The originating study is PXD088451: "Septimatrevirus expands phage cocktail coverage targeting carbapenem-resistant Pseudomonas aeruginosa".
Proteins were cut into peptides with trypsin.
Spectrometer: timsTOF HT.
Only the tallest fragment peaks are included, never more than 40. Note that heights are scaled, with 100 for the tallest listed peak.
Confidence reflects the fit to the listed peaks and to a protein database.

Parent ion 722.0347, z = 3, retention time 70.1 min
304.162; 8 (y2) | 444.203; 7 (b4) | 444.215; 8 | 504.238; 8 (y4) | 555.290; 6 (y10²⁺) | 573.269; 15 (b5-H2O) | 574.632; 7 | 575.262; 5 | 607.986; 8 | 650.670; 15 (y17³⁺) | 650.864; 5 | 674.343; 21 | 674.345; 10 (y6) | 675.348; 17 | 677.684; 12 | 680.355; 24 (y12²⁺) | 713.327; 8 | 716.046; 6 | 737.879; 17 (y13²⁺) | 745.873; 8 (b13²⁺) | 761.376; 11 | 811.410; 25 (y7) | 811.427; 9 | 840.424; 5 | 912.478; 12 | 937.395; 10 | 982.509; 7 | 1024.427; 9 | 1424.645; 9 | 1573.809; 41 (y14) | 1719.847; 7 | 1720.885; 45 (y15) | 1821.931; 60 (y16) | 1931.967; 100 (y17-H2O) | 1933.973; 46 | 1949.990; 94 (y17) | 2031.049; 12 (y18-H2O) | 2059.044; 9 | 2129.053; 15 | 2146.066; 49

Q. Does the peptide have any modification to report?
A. No modification to report.

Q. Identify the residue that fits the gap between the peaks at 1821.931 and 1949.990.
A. They sit 128.059 apart, and that matches glutamine (Q) (residue mass 128.059).

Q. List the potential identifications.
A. DVQTFVDHIQAVHGIAEER
Conf.: near certain